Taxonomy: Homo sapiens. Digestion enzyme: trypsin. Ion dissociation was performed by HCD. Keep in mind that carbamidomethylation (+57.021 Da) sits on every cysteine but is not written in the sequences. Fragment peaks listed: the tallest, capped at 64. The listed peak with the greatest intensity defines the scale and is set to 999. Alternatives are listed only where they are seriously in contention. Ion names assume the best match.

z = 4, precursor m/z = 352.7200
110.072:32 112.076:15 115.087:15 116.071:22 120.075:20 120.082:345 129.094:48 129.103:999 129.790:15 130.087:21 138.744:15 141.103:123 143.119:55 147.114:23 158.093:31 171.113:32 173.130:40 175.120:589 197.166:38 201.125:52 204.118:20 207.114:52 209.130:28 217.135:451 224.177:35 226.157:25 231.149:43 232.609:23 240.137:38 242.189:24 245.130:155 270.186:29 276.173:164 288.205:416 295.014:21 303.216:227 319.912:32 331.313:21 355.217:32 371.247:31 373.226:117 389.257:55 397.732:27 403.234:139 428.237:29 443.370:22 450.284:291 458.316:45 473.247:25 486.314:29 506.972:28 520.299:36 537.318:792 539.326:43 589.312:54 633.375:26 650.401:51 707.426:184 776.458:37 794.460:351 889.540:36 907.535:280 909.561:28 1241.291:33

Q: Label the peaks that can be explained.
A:
m/z 175.120: y1 +R
m/z 303.216: y2 +K
m/z 450.284: y3 +F
m/z 537.318: y4 +S
m/z 650.401: y5 +L
m/z 707.426: y6 +G
m/z 794.460: y7 +S
m/z 397.732: y7++
m/z 907.535: y8 +L
m/z 226.157: b2 +KP
m/z 373.226: b3 +F
m/z 158.093: y1-NH3
m/z 217.135: y3-NH3++
m/z 633.375: y5-NH3
m/z 889.540: y8-H2O
m/z 209.130: b2-NH3
m/z 355.217: b3-H2O
m/z 143.119: internal-GL-CO
m/z 171.113: internal-GL
m/z 173.130: internal-LS-CO
m/z 201.125: internal-LS
m/z 242.189: internal-KL
m/z 245.130: internal-PF
m/z 276.173: internal-FK
m/z 389.257: internal-FKL
m/z 486.314: internal-PFKL
m/z 120.082: imm F

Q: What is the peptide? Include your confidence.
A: KPFKLSGLSFKR, 0.99